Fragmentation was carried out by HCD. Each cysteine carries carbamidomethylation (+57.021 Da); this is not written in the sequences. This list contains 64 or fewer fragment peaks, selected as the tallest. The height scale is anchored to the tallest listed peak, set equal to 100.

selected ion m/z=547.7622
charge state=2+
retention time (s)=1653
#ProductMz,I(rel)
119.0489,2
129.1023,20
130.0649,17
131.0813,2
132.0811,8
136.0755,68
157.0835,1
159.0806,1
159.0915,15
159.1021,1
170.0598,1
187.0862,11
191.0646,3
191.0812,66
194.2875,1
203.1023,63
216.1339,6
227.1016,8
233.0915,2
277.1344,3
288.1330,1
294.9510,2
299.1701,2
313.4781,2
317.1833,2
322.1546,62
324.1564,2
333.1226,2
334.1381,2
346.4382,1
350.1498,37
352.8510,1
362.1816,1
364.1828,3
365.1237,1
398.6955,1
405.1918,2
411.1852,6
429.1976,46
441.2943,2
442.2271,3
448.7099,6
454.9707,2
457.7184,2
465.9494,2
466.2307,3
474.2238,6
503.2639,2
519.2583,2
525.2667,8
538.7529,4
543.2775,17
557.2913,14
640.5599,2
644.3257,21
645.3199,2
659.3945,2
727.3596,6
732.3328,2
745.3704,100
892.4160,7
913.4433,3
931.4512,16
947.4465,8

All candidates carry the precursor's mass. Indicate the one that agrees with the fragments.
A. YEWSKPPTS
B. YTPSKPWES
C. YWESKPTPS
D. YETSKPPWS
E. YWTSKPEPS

Pick E, YWTSKPEPS. Count the b and y ions that match: 2 for A, 2 for B, 6 for C, 2 for D and 9 for E.

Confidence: firm
Fragment matches: immonium Y at 136.0755, immonium W at 159.0915, y2 at 203.1023, internal SK at 216.1339, internal PE at 227.1016, internal WT at 288.1330, internal TSK-H2O at 299.1701, internal TSK at 317.1833, a2 at 322.1546, internal PEP at 324.1564, b2 at 350.1498, y7-H2O++ at 364.1828, y4-H2O at 411.1852, y4 at 429.1976, internal SKPE at 442.2271, y8-NH3++ at 457.7184, y8++ at 466.2307, internal WTSK at 503.2639, precursor-H2O++ at 538.7529, y5 at 557.2913, y6 at 644.3257, y7-H2O at 727.3596, y7 at 745.3704, b7 at 892.4160, y8-H2O at 913.4433, y8 at 931.4512